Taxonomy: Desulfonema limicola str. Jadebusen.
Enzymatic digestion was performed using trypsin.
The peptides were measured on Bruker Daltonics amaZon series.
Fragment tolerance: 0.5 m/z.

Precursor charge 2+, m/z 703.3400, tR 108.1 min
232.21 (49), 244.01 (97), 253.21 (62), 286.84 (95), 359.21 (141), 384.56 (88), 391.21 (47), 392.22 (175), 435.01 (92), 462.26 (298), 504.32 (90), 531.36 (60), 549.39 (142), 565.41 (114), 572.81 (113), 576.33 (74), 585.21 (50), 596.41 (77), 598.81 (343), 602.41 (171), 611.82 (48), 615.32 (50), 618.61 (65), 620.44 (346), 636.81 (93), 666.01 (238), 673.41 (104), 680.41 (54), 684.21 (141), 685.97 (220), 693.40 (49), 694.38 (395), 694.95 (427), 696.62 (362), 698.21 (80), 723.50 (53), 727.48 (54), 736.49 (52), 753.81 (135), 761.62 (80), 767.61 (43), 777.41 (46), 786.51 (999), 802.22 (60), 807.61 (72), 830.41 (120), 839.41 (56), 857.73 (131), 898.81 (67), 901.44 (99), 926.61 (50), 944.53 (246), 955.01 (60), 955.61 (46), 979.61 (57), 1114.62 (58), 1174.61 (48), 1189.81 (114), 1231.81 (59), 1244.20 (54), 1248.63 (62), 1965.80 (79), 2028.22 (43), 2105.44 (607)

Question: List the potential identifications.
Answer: DFAGASAPLALC(+57.02)GR [high]

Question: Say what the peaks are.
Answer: y7 = 786.51 | prec-H2O^2 = 694.38 | b7 = 620.44 | b5 = 462.26 | y9 = 944.53 | y3 = 392.22 | b7-H2O = 602.41 | b6 = 549.39 | y8 = 857.73 | b9 = 830.41 | b10 = 901.44 | y13-H2O^2 = 636.81 | y5 = 576.33 | b6-H2O = 531.36 | b13 = 1231.81 | y9-H2O = 926.61 | y2 = 232.21 | b12 = 1174.61 | b4 = 391.21

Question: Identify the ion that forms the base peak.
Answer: The m/z 786.51 peak is y7, meaning the last 7 residues (PLALCGR), charge 1+.

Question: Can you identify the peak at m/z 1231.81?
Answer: What appears at m/z 1231.81 is b13, namely the first 13 residues (DFAGASAPLALCG), charge 1+.

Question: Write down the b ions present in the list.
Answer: b4, b5, b6, b7, b9, b10, b12 and b13.